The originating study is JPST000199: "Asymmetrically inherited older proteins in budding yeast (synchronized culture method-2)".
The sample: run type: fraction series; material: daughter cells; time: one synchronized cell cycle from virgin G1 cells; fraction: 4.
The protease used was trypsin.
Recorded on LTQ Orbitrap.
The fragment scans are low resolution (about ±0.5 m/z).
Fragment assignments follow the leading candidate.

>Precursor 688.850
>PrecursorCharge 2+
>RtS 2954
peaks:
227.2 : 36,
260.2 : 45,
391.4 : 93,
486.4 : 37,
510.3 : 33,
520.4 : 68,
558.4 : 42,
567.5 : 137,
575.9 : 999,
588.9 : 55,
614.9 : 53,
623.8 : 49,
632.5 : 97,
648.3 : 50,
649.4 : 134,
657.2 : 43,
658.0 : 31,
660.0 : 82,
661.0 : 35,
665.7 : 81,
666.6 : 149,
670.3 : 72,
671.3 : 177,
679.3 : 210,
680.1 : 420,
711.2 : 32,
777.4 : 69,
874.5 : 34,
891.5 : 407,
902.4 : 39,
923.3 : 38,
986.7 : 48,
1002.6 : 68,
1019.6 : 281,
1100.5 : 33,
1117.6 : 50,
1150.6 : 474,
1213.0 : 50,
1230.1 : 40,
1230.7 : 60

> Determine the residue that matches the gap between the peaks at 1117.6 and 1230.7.
The distance between the peaks is 113.1, which fits the residue mass of leucine or isoleucine (L/I), 113.1.

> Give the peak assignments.
227.2 (b2), 260.2 (y2), 391.4 (y3), 486.4 (b4), 510.3 (y8(2+)), 520.4 (y4), 575.9 (y9(2+)), 632.5 (y10(2+)), 649.4 (y5), 680.1 (p-H2O(2+)), 777.4 (y6), 874.5 (y7-NH3), 891.5 (y7), 986.7 (b8), 1002.6 (y8-NH3), 1019.6 (y8), 1100.5 (b9-NH3), 1117.6 (b9), 1150.6 (y9), 1230.7 (b10)

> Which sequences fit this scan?
LLMQNQEEMLK
Probability correct: 0.99

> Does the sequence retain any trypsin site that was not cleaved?
No site was missed.

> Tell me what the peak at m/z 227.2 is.
The ion observed at m/z 227.2 is b2. It represents the first 2 residues (LL), charge 1+.

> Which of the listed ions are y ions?
y2, y3, y4, y5, y6, y7, y8, y9 and y10.

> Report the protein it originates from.
ADP,ATP carrier protein 1 (AAC1, P04710), residues 39 to 49.